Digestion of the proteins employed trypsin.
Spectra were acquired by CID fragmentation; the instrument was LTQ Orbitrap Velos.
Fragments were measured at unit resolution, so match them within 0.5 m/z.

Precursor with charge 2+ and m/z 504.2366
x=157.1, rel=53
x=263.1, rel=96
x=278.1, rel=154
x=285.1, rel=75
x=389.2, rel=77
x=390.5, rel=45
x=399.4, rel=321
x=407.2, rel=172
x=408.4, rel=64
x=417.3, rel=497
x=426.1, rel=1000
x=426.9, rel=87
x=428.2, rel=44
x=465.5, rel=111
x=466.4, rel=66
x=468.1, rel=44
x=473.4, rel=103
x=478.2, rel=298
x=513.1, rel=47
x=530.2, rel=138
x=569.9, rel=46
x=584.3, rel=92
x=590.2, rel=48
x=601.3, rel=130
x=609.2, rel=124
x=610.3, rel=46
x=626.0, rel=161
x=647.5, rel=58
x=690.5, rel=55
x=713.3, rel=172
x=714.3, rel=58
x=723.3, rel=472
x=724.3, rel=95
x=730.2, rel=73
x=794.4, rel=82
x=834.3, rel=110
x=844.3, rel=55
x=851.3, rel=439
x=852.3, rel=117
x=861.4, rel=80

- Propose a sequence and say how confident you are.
  GVQNMAEMK
P(correct): 0.99

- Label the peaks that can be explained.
  m/z 278.1: y2
m/z 407.2: y3
m/z 478.2: y4
m/z 609.2: y5
m/z 723.3: y6
m/z 851.3: y7
m/z 426.1: y7²⁺
m/z 157.1: b2
m/z 285.1: b3
m/z 530.2: b5
m/z 601.3: b6
m/z 730.2: b7
m/z 861.4: b8
m/z 389.2: y3-H2O
m/z 834.3: y7-NH3
m/z 417.3: y7-H2O²⁺
m/z 513.1: b5-NH3
m/z 713.3: b7-NH3
m/z 844.3: b8-NH3
m/z 610.3: y5 iso1
m/z 714.3: b7-NH3 iso1
m/z 724.3: y6 iso1
m/z 852.3: y7 iso1

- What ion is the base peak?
  Identity of m/z 426.1: y7²⁺ - the last 7 residues (QNMAEMK), charge 2+.

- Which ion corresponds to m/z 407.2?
  You are looking at y3 at m/z 407.2, which corresponds to the last 3 residues (EMK), charge 1+.